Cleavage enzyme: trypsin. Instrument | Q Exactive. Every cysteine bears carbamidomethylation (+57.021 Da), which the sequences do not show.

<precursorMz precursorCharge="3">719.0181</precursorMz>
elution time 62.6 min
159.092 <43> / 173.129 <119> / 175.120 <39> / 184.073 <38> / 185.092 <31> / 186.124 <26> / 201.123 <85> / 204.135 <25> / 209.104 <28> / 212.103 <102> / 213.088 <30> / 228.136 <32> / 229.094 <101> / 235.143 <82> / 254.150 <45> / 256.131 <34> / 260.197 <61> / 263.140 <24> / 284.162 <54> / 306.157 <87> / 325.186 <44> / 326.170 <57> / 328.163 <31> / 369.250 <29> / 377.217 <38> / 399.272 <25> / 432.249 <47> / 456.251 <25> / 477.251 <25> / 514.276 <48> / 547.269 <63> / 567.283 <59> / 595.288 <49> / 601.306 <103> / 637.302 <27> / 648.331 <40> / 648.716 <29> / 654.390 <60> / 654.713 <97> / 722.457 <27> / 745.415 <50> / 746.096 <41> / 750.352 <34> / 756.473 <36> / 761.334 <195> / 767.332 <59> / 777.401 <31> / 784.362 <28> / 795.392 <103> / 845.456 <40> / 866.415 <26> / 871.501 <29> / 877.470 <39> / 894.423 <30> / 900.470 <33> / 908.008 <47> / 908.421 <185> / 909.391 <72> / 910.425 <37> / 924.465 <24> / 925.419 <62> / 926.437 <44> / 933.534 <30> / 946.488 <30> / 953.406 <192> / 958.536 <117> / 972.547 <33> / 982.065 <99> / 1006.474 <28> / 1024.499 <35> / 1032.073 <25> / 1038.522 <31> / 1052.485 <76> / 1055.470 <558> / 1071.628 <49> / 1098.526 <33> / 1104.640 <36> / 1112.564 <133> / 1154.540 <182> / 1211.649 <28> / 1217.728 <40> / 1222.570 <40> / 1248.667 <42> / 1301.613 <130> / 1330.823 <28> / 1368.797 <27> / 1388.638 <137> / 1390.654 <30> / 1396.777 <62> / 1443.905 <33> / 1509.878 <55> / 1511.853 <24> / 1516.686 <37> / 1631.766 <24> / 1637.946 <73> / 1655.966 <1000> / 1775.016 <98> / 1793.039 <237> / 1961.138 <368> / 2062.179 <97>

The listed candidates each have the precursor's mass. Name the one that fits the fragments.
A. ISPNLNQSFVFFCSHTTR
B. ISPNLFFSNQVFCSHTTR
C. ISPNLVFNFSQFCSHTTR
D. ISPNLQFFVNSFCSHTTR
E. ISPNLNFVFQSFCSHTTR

Option A. The b and y ion matches total 12 for A, 7 for B, 7 for C, 7 for D and 8 for E.

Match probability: 99%
Interpreted peaks: 1055.470 -> y8 | 761.334 -> y6 | 908.421 -> y7 | 1154.540 -> y9 | 1388.638 -> y11 | 1301.613 -> y10 | 173.129 -> a2 | 601.306 -> y5 | 201.123 -> b2 | 514.276 -> y4 | 325.186 -> PNL internal | 175.120 -> y1 | 377.217 -> y3 | 1516.686 -> y12 | 750.352 -> y12-NH3++